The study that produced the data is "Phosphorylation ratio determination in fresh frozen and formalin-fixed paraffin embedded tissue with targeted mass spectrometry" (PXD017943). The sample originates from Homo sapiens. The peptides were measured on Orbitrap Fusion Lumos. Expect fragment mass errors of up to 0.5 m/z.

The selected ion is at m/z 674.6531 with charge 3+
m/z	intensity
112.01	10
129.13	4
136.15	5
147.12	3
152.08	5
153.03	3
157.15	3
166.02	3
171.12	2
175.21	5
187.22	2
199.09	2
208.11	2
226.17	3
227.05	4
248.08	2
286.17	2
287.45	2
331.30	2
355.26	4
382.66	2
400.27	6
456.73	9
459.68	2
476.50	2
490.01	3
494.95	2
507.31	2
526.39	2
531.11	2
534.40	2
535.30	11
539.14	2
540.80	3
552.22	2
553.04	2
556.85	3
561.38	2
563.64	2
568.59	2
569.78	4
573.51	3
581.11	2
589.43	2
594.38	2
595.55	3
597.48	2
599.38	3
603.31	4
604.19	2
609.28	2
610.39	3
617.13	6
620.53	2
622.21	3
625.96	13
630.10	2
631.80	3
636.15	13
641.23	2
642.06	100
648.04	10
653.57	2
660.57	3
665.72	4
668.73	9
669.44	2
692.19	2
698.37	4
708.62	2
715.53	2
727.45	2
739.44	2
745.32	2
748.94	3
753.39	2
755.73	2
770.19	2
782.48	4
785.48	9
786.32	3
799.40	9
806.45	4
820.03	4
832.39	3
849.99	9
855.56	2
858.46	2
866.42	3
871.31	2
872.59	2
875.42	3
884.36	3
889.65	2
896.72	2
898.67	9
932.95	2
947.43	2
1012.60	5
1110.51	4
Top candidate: RES(ph)WSSAPELPEELRR
Posterior probability: 0.98
PTMs: phosphorylation on S3
Elemental formula: C83H133N26O31P
Calculated monoisotopic mass: 2020.9368 Da
Intensity explained: 37%
Backbone bonds with an ion: 7 of 15
Protein: Ras-associating and dilute domain-containing protein (RADIL, Q96JH8)
Protein positions: 596-611
Protein's organism: Homo sapiens
Neutral mass: 2020.937 Da
Order not fixed by the main ion series: R1-E2, W4-A7, P8-E9, P11-E12, E13-R15
Ions assigned: y(1) 175.21; y(4) 573.51; y(6) 799.40; y(13) 2+ 785.48; b(2) 286.17; b(7) 884.36; b(9) 1110.51; b(3)-H3PO4 355.26; b(6)-H3PO4 715.53; b(7)-H2O 866.42; b(9)-H3PO4 1012.60; b(15)-H3PO4 2+ 875.42; a(1) 129.13; precursor-H3PO4 3+ 642.06; precursor-H2O 3+ 668.73